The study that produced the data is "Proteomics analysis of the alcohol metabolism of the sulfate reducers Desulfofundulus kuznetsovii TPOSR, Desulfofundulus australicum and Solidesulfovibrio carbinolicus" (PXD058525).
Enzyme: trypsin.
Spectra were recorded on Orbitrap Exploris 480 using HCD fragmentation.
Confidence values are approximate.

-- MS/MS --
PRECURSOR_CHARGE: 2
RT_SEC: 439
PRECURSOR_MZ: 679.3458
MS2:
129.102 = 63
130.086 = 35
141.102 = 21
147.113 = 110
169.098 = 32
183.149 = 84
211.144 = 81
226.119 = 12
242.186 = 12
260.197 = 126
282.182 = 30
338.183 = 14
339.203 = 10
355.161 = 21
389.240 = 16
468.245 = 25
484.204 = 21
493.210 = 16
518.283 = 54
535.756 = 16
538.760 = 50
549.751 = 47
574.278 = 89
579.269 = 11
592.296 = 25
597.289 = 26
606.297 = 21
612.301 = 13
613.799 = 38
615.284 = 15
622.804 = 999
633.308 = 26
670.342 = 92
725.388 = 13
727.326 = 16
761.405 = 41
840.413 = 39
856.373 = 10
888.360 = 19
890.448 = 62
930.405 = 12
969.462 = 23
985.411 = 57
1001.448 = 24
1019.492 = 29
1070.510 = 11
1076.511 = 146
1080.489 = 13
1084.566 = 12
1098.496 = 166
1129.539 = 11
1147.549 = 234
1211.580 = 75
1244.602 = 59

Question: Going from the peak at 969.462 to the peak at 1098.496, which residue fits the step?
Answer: That is a gap of 129.034, so it matches glutamate (E) (residue mass 129.043).

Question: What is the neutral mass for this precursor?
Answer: By the relation M = (m/z − 1.00728) × 2, M is 1356.677 Da.

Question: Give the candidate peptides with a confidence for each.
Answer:
- LPAGEEKDEEIK (prob. 0.99)

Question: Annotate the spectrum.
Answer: {"y1": 147.11, "y2": 260.20, "y3": 389.24, "y4": 518.28, "y5": 633.31, "y6": 761.41, "y7": 890.45, "y8": 1019.49, "y9": 1076.51, "y9^2": 538.76, "y10": 1147.55, "y10^2": 574.28, "y11": 1244.60, "y11^2": 622.80, "b2": 211.14, "b3": 282.18, "b4": 339.20, "b5": 468.25, "b6": 597.29, "b7": 725.39, "b8": 840.41, "b9": 969.46, "b10": 1098.50, "b10^2": 549.75, "b11": 1211.58, "b11^2": 606.30, "y1-H2O": 129.10, "y1-NH3": 130.09, "y2-H2O": 242.19, "y10-H2O": 1129.54, "y11-H2O^2": 613.80, "b10-H2O": 1080.49, "a2": 183.15, "parent-H2O^2": 670.34, "PA-CO internal": 141.10, "PA internal": 169.10, "PAG internal": 226.12, "PAGE internal": 355.16, "PAGEE internal": 484.20, "PAGEEK internal": 612.30}

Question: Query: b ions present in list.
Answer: b2, b3, b4, b5, b6, b7, b8, b9, b10 and b11.

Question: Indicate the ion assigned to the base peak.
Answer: The ion observed at m/z 622.804 is y11^2. It represents the last 11 residues (PAGEEKDEEIK), charge 2+.

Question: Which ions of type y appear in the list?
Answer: y1, y2, y3, y4, y5, y6, y7, y8, y9, y10 and y11.

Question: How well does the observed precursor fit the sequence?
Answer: m/z (calc) = 679.3459; error = -0.2 ppm.